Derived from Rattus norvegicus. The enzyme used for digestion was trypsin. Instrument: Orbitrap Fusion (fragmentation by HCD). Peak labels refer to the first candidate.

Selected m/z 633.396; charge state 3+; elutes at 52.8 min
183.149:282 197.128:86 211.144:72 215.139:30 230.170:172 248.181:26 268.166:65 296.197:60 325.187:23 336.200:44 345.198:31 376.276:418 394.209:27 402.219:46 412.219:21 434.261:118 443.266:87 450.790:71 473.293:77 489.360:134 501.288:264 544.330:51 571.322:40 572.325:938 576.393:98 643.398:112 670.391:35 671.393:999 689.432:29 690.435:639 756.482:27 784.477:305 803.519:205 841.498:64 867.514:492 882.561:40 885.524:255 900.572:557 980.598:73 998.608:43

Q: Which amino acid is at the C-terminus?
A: K, that is, lysine.

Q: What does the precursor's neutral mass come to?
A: It comes to 1897.166 Da, via (m/z − 1.00728) × 3.

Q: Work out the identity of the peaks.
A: 183.149 int. LP-CO | 197.128 int. IT-H2O | 211.144 int. LP | 215.139 int. IT | 230.170 intact tag | 268.166 int. PLG | 325.187 int. PLGG | 345.198 b1 | 376.276 y1 | 402.219 b2 | 412.219 int. PLGGS | 450.790 y7^2 | 473.293 a3 | 489.360 y2 | 501.288 b3 | 544.330 a4 | 572.325 b4 | 576.393 y3 | 643.398 a5 | 671.393 b5 | 690.435 y5 | 756.482 a6 | 784.477 b6 | 803.519 y6 | 867.514 b7-H2O | 882.561 y7-H2O | 885.524 b7 | 900.572 y7 | 980.598 b8-H2O | 998.608 b8

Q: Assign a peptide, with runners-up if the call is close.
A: (tmt)-DGVAVITLPLGGSIK(tmt)
Probability correct: 99%
Close rivals: -

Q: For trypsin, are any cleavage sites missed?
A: Missed cleavages: none.

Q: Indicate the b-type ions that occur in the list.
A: b1, b2, b3, b4, b5, b6, b7 and b8.

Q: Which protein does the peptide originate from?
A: Dmx-like 2 (Dmxl2, F1M3W5), residues 1211 to 1225.